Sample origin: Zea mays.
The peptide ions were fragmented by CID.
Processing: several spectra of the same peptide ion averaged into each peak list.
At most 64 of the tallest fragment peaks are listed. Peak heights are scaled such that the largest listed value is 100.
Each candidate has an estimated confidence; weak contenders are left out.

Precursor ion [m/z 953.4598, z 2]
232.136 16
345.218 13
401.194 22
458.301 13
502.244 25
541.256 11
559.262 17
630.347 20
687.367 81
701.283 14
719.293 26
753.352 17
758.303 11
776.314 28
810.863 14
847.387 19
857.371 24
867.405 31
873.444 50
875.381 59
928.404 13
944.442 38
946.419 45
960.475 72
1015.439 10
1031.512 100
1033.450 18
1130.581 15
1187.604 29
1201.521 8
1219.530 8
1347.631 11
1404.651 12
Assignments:
232.136	y2 +GR
345.218	y3 +L
458.301	y4 +L
630.347	y6 +GD
687.367	y7 +G
873.444	y8 +W
960.475	y9 +S
1031.512	y10 +A
1130.581	y11 +V
1187.604	y12 +G
1347.631	y13 +C[+57.0215]
1404.651	y14 +G
753.352	y15++ +T
810.863	y16++ +D
867.405	y17++ +L
401.194	b4
502.244	b5 +T
559.262	b6 +G
719.293	b7 +C[+57.0215]
776.314	b8 +G
875.381	b9 +V
946.419	b10 +A
1033.450	b11 +S
1219.530	b12 +W
541.256	b6-H2O
701.283	b7-H2O
758.303	b8-H2O
857.371	b9-H2O
928.404	b10-H2O
1015.439	b11-H2O
1201.521	b12-H2O
847.387	a9
944.442	parent-H2O++
Assignment: TALDTGC[+57.0215]GVASWGGDLLGR
Confidence in the match: 0.99
Mods: carbamidomethylation on C7 | Calculated monoisotopic mass: 1904.9051 Da | Explained intensity: 100% | Cleavages seen: 15 of 18 | Residues whose order the peaks leave open: T1-A2, G14-D15, G18-R19